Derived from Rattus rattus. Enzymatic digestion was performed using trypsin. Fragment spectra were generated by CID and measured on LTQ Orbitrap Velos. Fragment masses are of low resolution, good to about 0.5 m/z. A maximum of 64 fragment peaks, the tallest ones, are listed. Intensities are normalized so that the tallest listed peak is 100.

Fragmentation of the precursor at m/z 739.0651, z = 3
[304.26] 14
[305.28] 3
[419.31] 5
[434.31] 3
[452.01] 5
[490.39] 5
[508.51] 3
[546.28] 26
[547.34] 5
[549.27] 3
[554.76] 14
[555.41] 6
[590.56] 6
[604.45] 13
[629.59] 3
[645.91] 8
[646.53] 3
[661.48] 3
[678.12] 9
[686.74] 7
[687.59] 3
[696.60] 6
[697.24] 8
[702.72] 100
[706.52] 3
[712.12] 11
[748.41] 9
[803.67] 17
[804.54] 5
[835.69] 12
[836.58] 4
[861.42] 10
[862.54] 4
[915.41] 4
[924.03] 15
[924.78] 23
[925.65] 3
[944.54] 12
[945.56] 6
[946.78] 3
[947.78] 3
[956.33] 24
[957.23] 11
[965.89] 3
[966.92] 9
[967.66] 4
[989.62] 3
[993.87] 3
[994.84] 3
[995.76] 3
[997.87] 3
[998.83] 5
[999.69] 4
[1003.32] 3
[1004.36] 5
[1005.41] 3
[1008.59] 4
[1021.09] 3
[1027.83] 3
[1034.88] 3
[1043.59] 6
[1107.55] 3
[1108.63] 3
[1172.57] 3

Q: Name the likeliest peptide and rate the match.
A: [+304.2054]-NK[+304.2054]QEVM[+15.9949]ISDLEER
Confidence in the match: 0.99

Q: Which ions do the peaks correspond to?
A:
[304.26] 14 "y2"
[305.28] 3 "?"
[419.31] 5 "b1"
[434.31] 3 "?"
[452.01] 5 "?"
[490.39] 5 "?"
[508.51] 3 "?"
[546.28] 26 "y4"
[547.34] 5 "y4 isotope"
[549.27] 3 "?"
[554.76] 14 "y9^2 or b4^2"
[555.41] 6 "?"
[590.56] 6 "?"
[604.45] 13 "b5^2"
[629.59] 3 "?"
[645.91] 8 "?"
[646.53] 3 "?"
[661.48] 3 "y5"
[678.12] 9 "b6^2"
[686.74] 7 "?"
[687.59] 3 "?"
[696.60] 6 "?"
[697.24] 8 "?"
[702.72] 100 "?"
[706.52] 3 "?"
[712.12] 11 "?"
[748.41] 9 "y6"
[803.67] 17 "?"
[804.54] 5 "?"
[835.69] 12 "b9^2"
[836.58] 4 "?"
[861.42] 10 "y7"
[862.54] 4 "y7 isotope"
[915.41] 4 "?"
[924.03] 15 "?"
[924.78] 23 "?"
[925.65] 3 "?"
[944.54] 12 "?"
[945.56] 6 "?"
[946.78] 3 "?"
[947.78] 3 "?"
[956.33] 24 "b11^2"
[957.23] 11 "?"
[965.89] 3 "?"
[966.92] 9 "?"
[967.66] 4 "?"
[989.62] 3 "?"
[993.87] 3 "?"
[994.84] 3 "?"
[995.76] 3 "?"
[997.87] 3 "?"
[998.83] 5 "?"
[999.69] 4 "?"
[1003.32] 3 "?"
[1004.36] 5 "?"
[1005.41] 3 "?"
[1008.59] 4 "y8"
[1021.09] 3 "b12^2"
[1027.83] 3 "?"
[1034.88] 3 "?"
[1043.59] 6 "?"
[1107.55] 3 "y9"
[1108.63] 3 "?"
[1172.57] 3 "?"

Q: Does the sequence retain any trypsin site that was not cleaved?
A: 1 in total, after K2.

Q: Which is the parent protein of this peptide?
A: Myosin-10 (Myh10, Q9JLT0, Rattus norvegicus), residues 1030 to 1042.